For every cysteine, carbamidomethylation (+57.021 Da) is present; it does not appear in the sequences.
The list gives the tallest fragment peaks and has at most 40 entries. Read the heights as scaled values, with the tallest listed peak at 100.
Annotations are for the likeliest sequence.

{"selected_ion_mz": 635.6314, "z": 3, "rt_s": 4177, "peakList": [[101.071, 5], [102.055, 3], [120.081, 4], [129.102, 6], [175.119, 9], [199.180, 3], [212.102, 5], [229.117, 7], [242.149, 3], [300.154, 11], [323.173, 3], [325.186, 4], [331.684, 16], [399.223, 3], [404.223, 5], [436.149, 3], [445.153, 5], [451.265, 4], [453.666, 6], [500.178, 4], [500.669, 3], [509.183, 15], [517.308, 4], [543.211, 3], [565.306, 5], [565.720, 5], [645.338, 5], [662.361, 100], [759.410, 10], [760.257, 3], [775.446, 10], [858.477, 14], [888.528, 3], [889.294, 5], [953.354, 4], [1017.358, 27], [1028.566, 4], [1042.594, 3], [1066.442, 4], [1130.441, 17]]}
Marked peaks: y(1)+ = 175.119, y(3)+ = 451.265, y(4)+ = 565.306, y(5)+ = 662.361, y(5)++ = 331.684, y(6)+ = 775.446, y(7)+ = 888.528, b(7)+ = 760.257, b(8)+ = 889.294, b(8)++ = 445.153, b(9)+ = 1017.358, b(9)++ = 509.183, b(10)+ = 1130.441, b(10)++ = 565.720, y(5)-NH3+ = 645.338, y(5)-NH3++ = 323.173, b(8)-H2O++ = 436.149, b(9)-CH4SO+ = 953.354, b(9)-H2O++ = 500.178, b(9)-NH3++ = 500.669, b(10)-CH4SO+ = 1066.442, int. PN = 212.102, int. QL = 242.149, int. IPN = 325.186, immonium Q = 101.071, immonium E = 102.055
Candidate sequences: {"SGM[+15.9949]SHEDEQLIPNLYR": "very high, 99%"}
Elemental formula: C80H125N23O29S; Calculated mass: 1903.8734 Da; Explained intensity: 76%; Bond coverage: 8 of 15; Protein match: MPN domain-containing protein (AXG93_154s1090, A0A176VL14); Location: 1375-1390; Measured neutral mass: 1903.872 Da
Further peaks fit a co-eluting peptide: IDAIVNQITAGR, 2+, precursor 635.86. Ions: b(2)+ = 229.117, b(3)+ = 300.154, y(4)+ = 404.223, y(5)+ = 517.308, y(7)+ = 759.410, y(8)+ = 858.477, y(10)+ = 1042.594

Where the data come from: The sample was obtained from Marchantia polymorpha. Proteolysis: trypsin. Recorded with HCD fragmentation (instrument: Q Exactive Plus).